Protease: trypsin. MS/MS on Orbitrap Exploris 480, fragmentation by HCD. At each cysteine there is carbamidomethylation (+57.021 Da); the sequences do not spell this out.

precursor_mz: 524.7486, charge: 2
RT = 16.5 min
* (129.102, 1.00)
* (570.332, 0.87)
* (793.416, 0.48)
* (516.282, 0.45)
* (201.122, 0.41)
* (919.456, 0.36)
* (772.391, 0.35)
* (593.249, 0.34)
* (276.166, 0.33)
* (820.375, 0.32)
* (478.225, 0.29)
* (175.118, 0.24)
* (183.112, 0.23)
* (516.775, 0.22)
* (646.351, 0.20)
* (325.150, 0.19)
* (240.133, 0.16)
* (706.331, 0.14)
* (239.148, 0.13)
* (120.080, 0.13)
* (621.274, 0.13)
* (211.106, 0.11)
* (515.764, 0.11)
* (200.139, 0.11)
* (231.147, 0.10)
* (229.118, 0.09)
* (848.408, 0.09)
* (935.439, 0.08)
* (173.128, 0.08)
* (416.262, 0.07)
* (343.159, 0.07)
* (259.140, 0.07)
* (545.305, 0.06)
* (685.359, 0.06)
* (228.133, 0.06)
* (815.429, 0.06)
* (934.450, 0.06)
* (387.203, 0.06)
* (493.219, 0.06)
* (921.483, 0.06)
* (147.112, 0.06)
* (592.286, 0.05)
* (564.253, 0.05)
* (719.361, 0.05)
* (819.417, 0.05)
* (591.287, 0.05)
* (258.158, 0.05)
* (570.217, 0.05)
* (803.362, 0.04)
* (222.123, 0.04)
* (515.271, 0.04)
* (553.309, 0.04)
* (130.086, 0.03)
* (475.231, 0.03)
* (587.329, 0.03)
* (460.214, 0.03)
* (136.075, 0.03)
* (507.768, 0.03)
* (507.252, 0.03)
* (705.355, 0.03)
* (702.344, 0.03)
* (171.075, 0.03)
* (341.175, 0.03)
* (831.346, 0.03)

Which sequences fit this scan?
EVNLDSDTR [99%]

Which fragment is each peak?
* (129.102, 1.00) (unassigned)
* (570.332, 0.87) (unassigned)
* (793.416, 0.48) (unassigned)
* (516.282, 0.45) (unassigned)
* (201.122, 0.41) (a2)
* (919.456, 0.36) (unassigned)
* (772.391, 0.35) (unassigned)
* (593.249, 0.34) (y5)
* (276.166, 0.33) (y2)
* (820.375, 0.32) (y7)
* (478.225, 0.29) (y4)
* (175.118, 0.24) (y1)
* (183.112, 0.23) (unassigned)
* (516.775, 0.22) (unassigned)
* (646.351, 0.20) (unassigned)
* (325.150, 0.19) (b3-H2O)
* (240.133, 0.16) (unassigned)
* (706.331, 0.14) (y6)
* (239.148, 0.13) (unassigned)
* (120.080, 0.13) (unassigned)
* (621.274, 0.13) (unassigned)
* (211.106, 0.11) (b2-H2O)
* (515.764, 0.11) (unassigned)
* (200.139, 0.11) (unassigned)
* (231.147, 0.10) (unassigned)
* (229.118, 0.09) (b2)
* (848.408, 0.09) (unassigned)
* (935.439, 0.08) (unassigned)
* (173.128, 0.08) (unassigned)
* (416.262, 0.07) (unassigned)
* (343.159, 0.07) (b3)
* (259.140, 0.07) (y2-NH3)
* (545.305, 0.06) (unassigned)
* (685.359, 0.06) (unassigned)
* (228.133, 0.06) (unassigned)
* (815.429, 0.06) (unassigned)
* (934.450, 0.06) (unassigned)
* (387.203, 0.06) (unassigned)
* (493.219, 0.06) (unassigned)
* (921.483, 0.06) (unassigned)
* (147.112, 0.06) (unassigned)
* (592.286, 0.05) (unassigned)
* (564.253, 0.05) (unassigned)
* (719.361, 0.05) (unassigned)
* (819.417, 0.05) (unassigned)
* (591.287, 0.05) (unassigned)
* (258.158, 0.05) (y2-H2O)
* (570.217, 0.05) (unassigned)
* (803.362, 0.04) (unassigned)
* (222.123, 0.04) (unassigned)
* (515.271, 0.04) (unassigned)
* (553.309, 0.04) (unassigned)
* (130.086, 0.03) (unassigned)
* (475.231, 0.03) (unassigned)
* (587.329, 0.03) (unassigned)
* (460.214, 0.03) (y4-H2O)
* (136.075, 0.03) (unassigned)
* (507.768, 0.03) (unassigned)
* (507.252, 0.03) (unassigned)
* (705.355, 0.03) (unassigned)
* (702.344, 0.03) (unassigned)
* (171.075, 0.03) (unassigned)
* (341.175, 0.03) (unassigned)
* (831.346, 0.03) (unassigned)

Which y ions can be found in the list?
y1, y2, y4, y5, y6 and y7.

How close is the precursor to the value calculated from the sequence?
Calculated m/z: 524.7489; error: -0.6 ppm.

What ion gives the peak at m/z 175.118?
m/z 175.118, ion y1, the last residue (R), charge 1+.

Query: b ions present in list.
b2 and b3.